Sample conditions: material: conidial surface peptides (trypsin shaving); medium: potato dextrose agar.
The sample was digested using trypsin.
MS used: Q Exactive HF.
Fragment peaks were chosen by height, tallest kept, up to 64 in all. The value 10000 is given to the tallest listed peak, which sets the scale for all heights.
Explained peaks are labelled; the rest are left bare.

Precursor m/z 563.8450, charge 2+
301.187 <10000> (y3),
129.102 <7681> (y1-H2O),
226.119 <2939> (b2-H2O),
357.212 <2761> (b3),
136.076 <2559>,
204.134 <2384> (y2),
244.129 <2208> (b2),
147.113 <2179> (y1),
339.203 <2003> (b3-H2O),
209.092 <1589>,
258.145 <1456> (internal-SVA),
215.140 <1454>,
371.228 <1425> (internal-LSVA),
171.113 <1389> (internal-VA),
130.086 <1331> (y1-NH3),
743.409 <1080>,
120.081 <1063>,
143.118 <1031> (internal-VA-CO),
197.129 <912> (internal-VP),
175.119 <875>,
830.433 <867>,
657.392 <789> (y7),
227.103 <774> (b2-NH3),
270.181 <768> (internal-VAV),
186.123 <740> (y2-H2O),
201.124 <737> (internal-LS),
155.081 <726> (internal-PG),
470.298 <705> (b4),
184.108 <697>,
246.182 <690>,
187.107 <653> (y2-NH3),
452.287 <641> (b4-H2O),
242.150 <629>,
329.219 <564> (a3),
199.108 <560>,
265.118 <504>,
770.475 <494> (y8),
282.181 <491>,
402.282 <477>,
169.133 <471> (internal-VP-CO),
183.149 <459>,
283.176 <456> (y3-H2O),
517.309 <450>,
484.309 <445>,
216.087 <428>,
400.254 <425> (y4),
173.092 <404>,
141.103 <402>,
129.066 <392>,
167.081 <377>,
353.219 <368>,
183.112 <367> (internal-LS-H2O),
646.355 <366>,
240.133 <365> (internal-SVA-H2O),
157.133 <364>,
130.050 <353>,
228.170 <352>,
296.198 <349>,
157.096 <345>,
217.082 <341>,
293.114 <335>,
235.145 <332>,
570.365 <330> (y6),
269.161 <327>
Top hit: DKILSVAVPGK - 50% / DKLLSVAVPGK - 50%
The sequence fits with Ile and with Leu.
Neutral mass: 1125.675 Da
Probable co-eluting peptide: EIVYENLSPEDVKR, charge 3, m/z 564.29; its peaks: y1 175.119, y3 402.282, y4 517.309, y5 646.355, y6 743.409, y7 830.433